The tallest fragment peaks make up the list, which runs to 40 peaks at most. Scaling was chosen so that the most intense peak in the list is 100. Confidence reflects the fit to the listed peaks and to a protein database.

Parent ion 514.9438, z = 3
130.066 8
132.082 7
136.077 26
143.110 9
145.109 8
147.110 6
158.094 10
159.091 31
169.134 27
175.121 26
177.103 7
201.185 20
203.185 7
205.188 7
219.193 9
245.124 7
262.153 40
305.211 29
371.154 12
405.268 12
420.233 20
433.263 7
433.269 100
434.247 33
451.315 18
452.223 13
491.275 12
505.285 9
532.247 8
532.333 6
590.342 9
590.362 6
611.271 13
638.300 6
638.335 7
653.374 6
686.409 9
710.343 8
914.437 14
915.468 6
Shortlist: {"[iTRAQ8plex]-QPVGFVSFDSR": "secure, 99%"}
Chemical formula: C63[13C]7H107N18[15N]O20 | Calculated mass: 1541.8145 Da | Protein match: RNA binding protein, mRNA processing factor (RBPMS, A0ABI7YNW1) | Protein positions: 277-287 | Species: Felis catus
Ion assignments: 158.09 y1-NH3 | 175.12 y1 | 245.12 y2-NH3 | 262.15 y2 | 305.21 tag ion | 405.27 a1 | 433.27 b1 | 611.27 y5 | 686.41 b4 | 710.34 y6 | 914.44 y8

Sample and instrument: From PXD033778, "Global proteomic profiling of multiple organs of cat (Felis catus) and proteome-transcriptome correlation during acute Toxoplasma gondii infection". The origin of the sample is Felis catus. Sample conditions: time: 7 days post-infection. Proteins were proteolysed with trypsin. Instrument for these spectra: TripleTOF 5600.